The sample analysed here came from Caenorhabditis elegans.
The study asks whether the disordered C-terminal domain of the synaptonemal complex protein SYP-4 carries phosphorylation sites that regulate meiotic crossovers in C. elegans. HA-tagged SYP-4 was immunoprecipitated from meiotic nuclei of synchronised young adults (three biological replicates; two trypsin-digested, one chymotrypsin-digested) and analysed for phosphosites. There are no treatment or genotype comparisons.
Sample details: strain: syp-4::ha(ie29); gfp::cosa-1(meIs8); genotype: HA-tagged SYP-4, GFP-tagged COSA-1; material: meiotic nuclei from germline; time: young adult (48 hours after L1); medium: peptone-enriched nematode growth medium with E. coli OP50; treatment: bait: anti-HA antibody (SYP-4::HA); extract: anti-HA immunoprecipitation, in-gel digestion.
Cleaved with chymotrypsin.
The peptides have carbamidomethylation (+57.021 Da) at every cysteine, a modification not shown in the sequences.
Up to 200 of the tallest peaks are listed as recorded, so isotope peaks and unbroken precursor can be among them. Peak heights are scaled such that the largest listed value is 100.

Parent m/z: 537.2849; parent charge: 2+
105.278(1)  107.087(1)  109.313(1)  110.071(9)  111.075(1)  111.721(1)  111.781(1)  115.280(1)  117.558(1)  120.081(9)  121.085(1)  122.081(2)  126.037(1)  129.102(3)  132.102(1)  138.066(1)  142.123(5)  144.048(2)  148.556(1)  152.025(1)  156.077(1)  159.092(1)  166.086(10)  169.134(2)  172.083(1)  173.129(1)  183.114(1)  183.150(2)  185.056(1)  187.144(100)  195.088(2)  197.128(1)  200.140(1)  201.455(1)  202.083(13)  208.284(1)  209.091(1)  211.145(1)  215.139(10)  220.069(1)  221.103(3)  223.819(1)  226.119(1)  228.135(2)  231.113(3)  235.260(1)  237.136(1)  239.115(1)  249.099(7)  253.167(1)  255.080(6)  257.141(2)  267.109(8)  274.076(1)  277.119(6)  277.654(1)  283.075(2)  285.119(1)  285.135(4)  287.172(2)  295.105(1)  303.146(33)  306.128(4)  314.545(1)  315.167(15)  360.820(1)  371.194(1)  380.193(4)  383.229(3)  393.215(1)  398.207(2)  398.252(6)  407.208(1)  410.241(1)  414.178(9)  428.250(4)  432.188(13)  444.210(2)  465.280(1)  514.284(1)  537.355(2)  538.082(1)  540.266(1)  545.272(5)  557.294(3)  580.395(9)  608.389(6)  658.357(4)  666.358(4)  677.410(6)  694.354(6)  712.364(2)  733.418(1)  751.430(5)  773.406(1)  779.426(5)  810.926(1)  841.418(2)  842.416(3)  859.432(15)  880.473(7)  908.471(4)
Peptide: TISNLIEHF
Estimated confidence: 0.99
Close rivals: none found
Modifications: none
Chemical formula: C49H76N12O15
Theoretical neutral mass: 1072.5553 Da
Precursor mass error: -0.1 ppm
Explained intensity: 63%
Backbone bonds with an ion: 6 of 8
Measured neutral mass: 1072.555 Da
Stretches of unproven order: T1-I2, S3-N4
Fragment ions: 166.086 -> y1+, 303.146 -> y2+, 432.188 -> y3+, 545.272 -> y4+, 658.357 -> y5+, 859.432 -> y7+, 215.139 -> b2+, 285.135 -> y2-H2O+, 414.178 -> y3-H2O+, 841.418 -> y7-H2O+, 197.128 -> b2-H2O+, 398.207 -> b4-H2O+, 187.144 -> a2+, 200.140 -> int. NL-CO, 202.083 -> int. SN, 228.135 -> int. NL, 239.115 -> int. EH-CO, 249.099 -> int. EH-H2O, 267.109 -> int. EH, 315.167 -> int. ISN, 380.193 -> int. IEH, 428.250 -> int. ISNL, 110.071 -> H immonium, 120.081 -> F immonium, 111.075 -> H immonium M+1, 121.085 -> F immonium M+1